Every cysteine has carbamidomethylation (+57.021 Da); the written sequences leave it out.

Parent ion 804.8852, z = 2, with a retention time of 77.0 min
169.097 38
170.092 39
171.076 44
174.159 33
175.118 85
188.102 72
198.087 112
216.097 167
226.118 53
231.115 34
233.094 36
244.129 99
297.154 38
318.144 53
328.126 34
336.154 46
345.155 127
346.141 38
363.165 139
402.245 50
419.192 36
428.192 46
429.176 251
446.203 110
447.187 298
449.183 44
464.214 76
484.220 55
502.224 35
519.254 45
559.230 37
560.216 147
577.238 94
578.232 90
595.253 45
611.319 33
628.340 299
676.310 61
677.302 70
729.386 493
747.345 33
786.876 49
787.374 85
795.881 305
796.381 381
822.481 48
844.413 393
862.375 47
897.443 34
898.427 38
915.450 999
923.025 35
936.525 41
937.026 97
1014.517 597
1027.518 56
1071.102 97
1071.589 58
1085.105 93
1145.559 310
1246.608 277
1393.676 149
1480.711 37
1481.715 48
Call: QSFTMVADTPENLR - very high
Modifications: none | Chemical formula: C68H109N19O24S | Calculated mass: 1607.7614 Da | Mass error: -3.4 ppm | Intensity explained: 77% | Cleavages seen: 11 of 13 | Order taken from the database: P10-E11, N12-L13
Annotated peaks: y1 = 175.118, a2 = 188.102, b2-H2O = 198.087, b2 = 216.097, int. MV = 231.115, int. TM = 233.094, int. SFT-H2O = 318.144, int. SFT = 336.154, b3-H2O = 345.155, b3-NH3 = 346.141, b3 = 363.165, y3 = 402.245, b4-H2O = 446.203, b4-NH3 = 447.187, b4 = 464.214, b5-H2O = 577.238, b5-NH3 = 578.232, b5 = 595.253, y5-NH3 = 611.319, y5 = 628.340, b6-H2O = 676.310, y6 = 729.386, b7-H2O = 747.345, precursor-H2O++ = 795.881, precursor-H2O++ M+1 = 796.381, y7 = 844.413, b8-H2O = 862.375, y8-H2O = 897.443, y8-NH3 = 898.427, y8 = 915.450, y9 = 1014.517, y10 = 1145.559, y11 = 1246.608, y12 = 1393.676, y13 = 1480.711, y13 M+1 = 1481.715

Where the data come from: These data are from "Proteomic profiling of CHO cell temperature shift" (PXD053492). Sample origin: Cricetulus griseus. Recorded for this sample: strain: CHO-K1 (monoclonal antibody producing); material: cells; medium: SFM-II; treatment: temperature shift to 31 °C. Cleaved with trypsin. Run on Orbitrap Eclipse, fragmented with HCD.